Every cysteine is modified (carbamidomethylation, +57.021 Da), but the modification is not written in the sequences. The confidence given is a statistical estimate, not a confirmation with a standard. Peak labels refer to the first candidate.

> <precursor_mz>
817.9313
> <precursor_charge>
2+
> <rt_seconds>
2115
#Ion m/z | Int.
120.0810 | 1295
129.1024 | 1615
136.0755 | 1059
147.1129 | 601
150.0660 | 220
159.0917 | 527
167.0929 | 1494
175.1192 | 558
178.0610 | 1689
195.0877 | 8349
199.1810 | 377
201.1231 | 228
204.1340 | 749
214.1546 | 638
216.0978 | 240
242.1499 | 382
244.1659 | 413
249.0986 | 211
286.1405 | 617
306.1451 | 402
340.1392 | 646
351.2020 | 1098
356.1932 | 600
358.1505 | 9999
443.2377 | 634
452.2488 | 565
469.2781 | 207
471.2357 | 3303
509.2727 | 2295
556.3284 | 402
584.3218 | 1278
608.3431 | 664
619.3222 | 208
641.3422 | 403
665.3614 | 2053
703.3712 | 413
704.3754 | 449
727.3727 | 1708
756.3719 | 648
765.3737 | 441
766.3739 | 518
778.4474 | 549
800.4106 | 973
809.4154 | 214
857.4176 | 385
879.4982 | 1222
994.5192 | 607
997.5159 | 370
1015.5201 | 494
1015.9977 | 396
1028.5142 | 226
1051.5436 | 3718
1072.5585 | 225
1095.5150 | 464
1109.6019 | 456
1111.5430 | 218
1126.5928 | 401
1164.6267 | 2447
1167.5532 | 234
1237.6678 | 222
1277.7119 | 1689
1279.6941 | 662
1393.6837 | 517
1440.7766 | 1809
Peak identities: 147.1129: y1 +K, 204.1340: y2 +G, 351.2020: y3 +F, 452.2488: y4 +T, 509.2727: y5 +G, 608.3431: y6 +V, 665.3614: y7 +G, 778.4474: y8 +L, 879.4982: y9 +T, 994.5192: y10 +D, 1051.5436: y11 +G, 1164.6267: y12 +L, 1277.7119: y13 +I, 1440.7766: y14 +Y, 195.0877: b2 +GH, 358.1505: b3 +Y, 471.2357: b4 +I, 584.3218: b5 +L, 641.3422: b6 +G, 756.3719: b7 +D, 857.4176: b8 +T, 1126.5928: b11 +LGV, 129.1024: y1-H2O, 340.1392: b3-H2O, 167.0929: a2, 443.2377: a4, 556.3284: a5, 809.4154: p-NH3^2+, 286.1405: LGD internal, 306.1451: GTF internal, 120.0810: imm. F, 136.0755: imm. Y
Top candidate: GHYILGDTLGVGTFGK
Chance of being right: 99%
Mods: none; Formula: C75H115N19O22; Precursor error: +1.0 ppm; Backbone bonds with an ion: 14 of 15; Observed mass: 1633.848 Da

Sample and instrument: Sample species: Homo sapiens. Experimental condition: run type: fraction series; strain: Hep3B; material: cells; health: hepatocellular carcinoma; method: Q Exactive, data-dependent LC-MS/MS; fraction: fraction 13. Which fragmentation method? HCD.